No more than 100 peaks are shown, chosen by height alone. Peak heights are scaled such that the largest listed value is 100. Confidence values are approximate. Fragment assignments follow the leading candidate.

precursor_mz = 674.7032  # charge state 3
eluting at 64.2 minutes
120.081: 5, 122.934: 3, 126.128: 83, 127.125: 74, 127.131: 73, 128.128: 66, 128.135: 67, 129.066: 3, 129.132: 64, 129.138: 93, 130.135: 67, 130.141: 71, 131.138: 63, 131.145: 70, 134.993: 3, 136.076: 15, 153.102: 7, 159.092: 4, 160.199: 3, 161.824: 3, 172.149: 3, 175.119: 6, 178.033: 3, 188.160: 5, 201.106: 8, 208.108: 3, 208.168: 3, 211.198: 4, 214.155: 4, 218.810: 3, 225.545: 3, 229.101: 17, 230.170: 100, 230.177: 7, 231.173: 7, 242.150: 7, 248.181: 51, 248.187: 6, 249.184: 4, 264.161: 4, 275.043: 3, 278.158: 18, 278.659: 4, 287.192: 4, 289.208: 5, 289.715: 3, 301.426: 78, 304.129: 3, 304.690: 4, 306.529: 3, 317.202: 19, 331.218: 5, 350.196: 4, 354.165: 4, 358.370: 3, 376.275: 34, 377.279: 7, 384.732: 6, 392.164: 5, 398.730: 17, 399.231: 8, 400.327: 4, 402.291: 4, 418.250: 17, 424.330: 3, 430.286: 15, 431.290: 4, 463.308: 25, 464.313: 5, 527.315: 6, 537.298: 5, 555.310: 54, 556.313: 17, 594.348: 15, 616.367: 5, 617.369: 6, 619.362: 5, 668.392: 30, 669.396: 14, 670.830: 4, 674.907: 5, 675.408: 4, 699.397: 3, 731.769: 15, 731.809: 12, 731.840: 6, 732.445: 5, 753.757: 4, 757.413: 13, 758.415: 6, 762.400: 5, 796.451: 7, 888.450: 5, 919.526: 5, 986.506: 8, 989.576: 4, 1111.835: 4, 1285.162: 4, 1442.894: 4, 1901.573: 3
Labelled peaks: [(376.275, "y1"), (463.308, "y2"), (594.348, "y3"), (757.413, "y4"), (888.450, "y5"), (331.218, "b1"), (418.250, "b2"), (555.310, "b3"), (278.158, "b3²⁺"), (668.392, "b4"), (796.451, "b5"), (398.730, "b5²⁺"), (537.298, "b3-H2O"), (527.315, "a3"), (392.164, "int. PMY"), (136.076, "Imm-Y"), (230.170, "intact tag"), (126.128, "reporter ion"), (127.125, "reporter ion"), (127.131, "reporter ion"), (128.128, "reporter ion"), (128.135, "reporter ion"), (129.132, "reporter ion"), (129.138, "reporter ion"), (130.135, "reporter ion"), (130.141, "reporter ion"), (131.138, "reporter ion"), (131.145, "reporter ion"), (231.173, "intact tag+i"), (278.659, "b3²⁺+i"), (377.279, "y1+i"), (399.231, "b5²⁺+i"), (464.313, "y2+i"), (556.313, "b3+i"), (669.396, "b4+i"), (758.415, "y4+i")]
Peptide: [TMT6plex]-TSHLQLQPMYMSK[TMT6plex] - 99%
Modifications: a TMT 6/10/11-plex tag on the N-terminus and a TMT 6/10/11-plex tag on K13
Calculated monoisotopic mass: 2021.0844 Da
Error: +1.7 ppm
Explained intensity: 73%
Residues the ladder does not order: L6-P8

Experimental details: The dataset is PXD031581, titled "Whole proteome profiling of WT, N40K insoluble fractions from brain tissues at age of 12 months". The biological source of the sample is Mus musculus. Experimental condition: run type: fraction series; material: hippocampus; time: 12 months of age; extract: RIPA-insoluble fraction (8 M urea, 2% SDS); tmt mix: wild type and N40K transgenic; fraction: 25. Protease used: trypsin. MS/MS on Q Exactive HF, fragmentation by HCD.